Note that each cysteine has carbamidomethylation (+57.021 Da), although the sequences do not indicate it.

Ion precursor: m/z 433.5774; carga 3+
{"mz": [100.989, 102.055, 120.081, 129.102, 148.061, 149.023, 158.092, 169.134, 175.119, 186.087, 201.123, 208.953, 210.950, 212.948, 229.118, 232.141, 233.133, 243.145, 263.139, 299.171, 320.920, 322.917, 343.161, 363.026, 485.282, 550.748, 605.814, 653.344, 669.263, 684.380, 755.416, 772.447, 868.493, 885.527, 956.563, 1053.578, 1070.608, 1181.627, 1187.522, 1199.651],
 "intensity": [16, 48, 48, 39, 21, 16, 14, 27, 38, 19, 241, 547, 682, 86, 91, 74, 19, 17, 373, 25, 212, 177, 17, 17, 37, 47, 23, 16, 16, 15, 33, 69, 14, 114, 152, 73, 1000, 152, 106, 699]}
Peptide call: VENALAALREGR
ID confidence: very strong, 99%
Chemical formula: C54H95N19O18
Calculated monoisotopic mass: 1297.7102 Da
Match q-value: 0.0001
Source protein: 3,4-dihydroxy-2-butanone 4-phosphate synthase (ribB, P0A7J1)
Location: 16-27
Neutral mass: 1297.710 Da
Stretches of unproven order: A6-E10
Annotated peaks: immonium E 102.06, y1-NH3+ 158.09, y1+ 175.12, internal NA 186.09, a2+ 201.12, b2+ 229.12, y2+ 232.14, internal NAL 299.17, b3+ 343.16, y6-NH3+ 684.38, y7-NH3+ 755.42, y7+ 772.45, y8-NH3+ 868.49, y8+ 885.53, y9+ 956.56, y10-NH3+ 1053.58, y10+ 1070.61, y11+ 1199.65

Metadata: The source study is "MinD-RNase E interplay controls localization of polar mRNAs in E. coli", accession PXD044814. The sample is from Escherichia coli. Conditions of this sample: strain: chi1488 (minicell-producing); material: minicells (cell poles); extract: anti-GFP pull-down of MS2-GFP-bound RNA, on-bead tryptic digest. Enzyme: trypsin. Note that the instrument was Q Exactive Plus. Fragment m/z values are singly charged equivalents where a charge could be assigned, and as recorded otherwise.